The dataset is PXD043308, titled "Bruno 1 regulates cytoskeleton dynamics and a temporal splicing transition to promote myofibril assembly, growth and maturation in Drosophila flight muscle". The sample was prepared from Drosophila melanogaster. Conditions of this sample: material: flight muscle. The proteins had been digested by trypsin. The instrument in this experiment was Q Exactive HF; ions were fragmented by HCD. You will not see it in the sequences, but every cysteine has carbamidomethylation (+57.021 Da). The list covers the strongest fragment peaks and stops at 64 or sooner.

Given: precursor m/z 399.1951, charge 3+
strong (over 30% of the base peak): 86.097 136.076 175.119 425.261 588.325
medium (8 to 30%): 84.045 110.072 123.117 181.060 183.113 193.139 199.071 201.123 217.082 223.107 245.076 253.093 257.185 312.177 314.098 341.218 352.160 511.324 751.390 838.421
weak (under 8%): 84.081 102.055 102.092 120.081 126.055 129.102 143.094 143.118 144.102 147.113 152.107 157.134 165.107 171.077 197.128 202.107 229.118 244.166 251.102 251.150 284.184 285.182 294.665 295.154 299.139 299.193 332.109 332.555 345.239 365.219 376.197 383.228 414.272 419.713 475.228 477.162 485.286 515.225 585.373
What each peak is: 175.119 = y1+ +R; 312.177 = y2+ +H; 425.261 = y3+ +L; 588.325 = y4+ +Y; 294.665 = y4++; 751.390 = y5+ +Y; 376.197 = y5++; 838.421 = y6+ +S; 419.713 = y6++; 229.118 = b2+ +LD; 295.154 = y2-NH3+; 475.228 = y7-H2O++; 201.123 = a2+; 199.071 = int(ES-H2O); 217.082 = int(ES); 223.107 = int(SY-CO); 245.076 = int(DE); 251.102 = int(SY); 251.150 = int(LH); 314.098 = int(DES-H2O); 332.109 = int(DES); 84.045 = Imm-E-H2O; 86.097 = Imm-L/I; 102.055 = Imm-E; 110.072 = Imm-H; 136.076 = Imm-Y
Rank 1: LDESYYLHR
Confidence: near certain
Matched intensity: 68%; Cleavages seen: 7 of 8; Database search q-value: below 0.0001; Precursor neutral mass: 1194.563 Da; Order not shown by the fragments: L1-D2